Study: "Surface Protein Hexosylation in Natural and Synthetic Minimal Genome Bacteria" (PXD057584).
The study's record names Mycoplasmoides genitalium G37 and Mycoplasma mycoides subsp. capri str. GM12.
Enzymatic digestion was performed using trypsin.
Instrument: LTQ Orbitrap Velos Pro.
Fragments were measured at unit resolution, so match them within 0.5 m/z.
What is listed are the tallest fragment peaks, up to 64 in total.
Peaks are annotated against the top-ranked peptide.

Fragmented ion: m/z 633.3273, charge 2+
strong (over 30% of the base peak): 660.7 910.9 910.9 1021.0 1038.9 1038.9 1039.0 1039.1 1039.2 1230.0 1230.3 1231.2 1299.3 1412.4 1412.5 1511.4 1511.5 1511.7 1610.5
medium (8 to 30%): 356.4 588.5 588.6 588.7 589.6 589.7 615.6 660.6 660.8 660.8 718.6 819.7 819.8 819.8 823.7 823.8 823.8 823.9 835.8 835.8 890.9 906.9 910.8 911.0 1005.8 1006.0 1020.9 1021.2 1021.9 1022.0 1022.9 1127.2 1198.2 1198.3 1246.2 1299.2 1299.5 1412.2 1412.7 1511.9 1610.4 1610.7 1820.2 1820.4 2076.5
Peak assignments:
m/z 356.4: b3
m/z 588.6: b5-H2O
m/z 589.7: y5
m/z 660.7: y6
m/z 823.8: y7
m/z 910.9: y8
m/z 1020.9: y9-H2O
m/z 1039.0: y9
Sequence: NIQSYAQNSIK
Est. probability: 90%
Modified residues: none
Precursor error: -0.9 ppm
Matched intensity: 16%
Protein match: ATP synthase subunit b (atpF, Q6MS90)
Precursor neutral mass: 1264.640 Da
Order not fixed by the main ion series: N1-I2, Q7-K11